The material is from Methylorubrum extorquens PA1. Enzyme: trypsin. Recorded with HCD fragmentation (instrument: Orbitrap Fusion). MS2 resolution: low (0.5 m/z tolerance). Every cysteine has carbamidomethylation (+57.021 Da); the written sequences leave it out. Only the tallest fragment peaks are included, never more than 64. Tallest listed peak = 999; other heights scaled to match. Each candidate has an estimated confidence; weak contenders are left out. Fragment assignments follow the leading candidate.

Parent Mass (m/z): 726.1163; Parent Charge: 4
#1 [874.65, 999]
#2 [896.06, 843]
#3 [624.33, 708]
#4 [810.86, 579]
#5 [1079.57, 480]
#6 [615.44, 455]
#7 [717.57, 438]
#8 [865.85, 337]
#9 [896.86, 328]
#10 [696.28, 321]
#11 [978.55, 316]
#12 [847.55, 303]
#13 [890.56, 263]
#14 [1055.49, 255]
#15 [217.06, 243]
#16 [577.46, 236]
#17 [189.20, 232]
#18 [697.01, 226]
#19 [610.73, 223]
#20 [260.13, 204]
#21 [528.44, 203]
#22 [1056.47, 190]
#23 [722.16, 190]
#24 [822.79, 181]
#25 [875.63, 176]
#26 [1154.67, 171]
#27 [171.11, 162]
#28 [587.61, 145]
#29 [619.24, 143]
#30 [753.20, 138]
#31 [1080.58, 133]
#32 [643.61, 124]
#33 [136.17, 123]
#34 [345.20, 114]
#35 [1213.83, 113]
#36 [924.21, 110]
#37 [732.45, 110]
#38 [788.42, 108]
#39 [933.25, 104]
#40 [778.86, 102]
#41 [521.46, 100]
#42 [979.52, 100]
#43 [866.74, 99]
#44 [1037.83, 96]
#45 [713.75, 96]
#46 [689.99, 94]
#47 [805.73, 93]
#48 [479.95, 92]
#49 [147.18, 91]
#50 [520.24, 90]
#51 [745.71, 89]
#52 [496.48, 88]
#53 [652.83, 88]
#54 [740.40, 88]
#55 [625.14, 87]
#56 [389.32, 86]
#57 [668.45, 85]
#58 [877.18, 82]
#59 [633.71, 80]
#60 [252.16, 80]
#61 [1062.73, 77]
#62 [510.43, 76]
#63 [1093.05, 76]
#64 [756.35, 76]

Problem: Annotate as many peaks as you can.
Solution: imm(Y) (136.17); y1 (147.18); a2 (189.20); b2 (217.06); y4^2 (252.16); y2 (260.13); y3 or y6^2 (389.32); b9^2 (528.44); y12^2 (696.28); y13^2 (753.20); b13^2 (756.35); y14^2 (810.86); y15^2 (874.65); y23^3 (896.06); y16^2 (924.21); b9 (1055.49); b9 13C (1056.47); b19^2 (1062.73); b10 (1154.67)

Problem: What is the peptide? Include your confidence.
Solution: SEGYIRDYAVQDLGNGRTEFQIELK, probability 99%